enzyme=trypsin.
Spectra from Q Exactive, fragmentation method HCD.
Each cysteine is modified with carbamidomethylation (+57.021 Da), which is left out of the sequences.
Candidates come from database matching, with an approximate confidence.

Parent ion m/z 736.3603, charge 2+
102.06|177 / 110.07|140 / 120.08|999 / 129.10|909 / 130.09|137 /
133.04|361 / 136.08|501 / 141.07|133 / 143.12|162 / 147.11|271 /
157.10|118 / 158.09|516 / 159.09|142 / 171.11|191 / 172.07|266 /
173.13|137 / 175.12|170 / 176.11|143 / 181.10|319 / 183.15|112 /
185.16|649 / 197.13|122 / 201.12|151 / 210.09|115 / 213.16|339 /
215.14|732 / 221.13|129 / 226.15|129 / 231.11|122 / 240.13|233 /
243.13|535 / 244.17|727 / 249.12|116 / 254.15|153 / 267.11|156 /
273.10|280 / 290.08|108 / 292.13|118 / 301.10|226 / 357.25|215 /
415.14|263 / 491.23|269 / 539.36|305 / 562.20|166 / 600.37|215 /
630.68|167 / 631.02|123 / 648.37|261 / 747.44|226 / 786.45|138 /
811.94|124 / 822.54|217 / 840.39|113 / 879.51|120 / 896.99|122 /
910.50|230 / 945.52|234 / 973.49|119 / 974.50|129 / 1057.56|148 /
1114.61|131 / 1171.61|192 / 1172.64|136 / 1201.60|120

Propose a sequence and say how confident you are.
[+26.0157]-NCGGFYVYQLPK [good]

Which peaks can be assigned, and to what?
120.08 immonium F | 129.10 y1-H2O | 130.09 y1-NH3 | 133.04 immonium C(cam) | 136.08 immonium Y | 141.07 b1 | 147.11 y1 | 226.15 y2-H2O | 244.17 y2 | 273.10 a2 | 301.10 b2 | 357.25 y3 | 415.14 b4 | 562.20 b5 | 648.37 y5 | 747.44 y6 | 910.50 y7 | 1171.61 y10

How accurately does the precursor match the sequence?
The error is +6.4 ppm relative to the theoretical m/z of 736.3556.

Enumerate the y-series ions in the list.
y1, y2, y3, y5, y6, y7 and y10.

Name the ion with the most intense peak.
Ion immonium F is the peak at m/z 120.08: the immonium ion of phenylalanine.

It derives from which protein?
Cadherin domain-containing protein (NEMVEDRAFT_v1g207195, A7S5P0), residues 141 to 152; number of other genes with the same peptide: 15.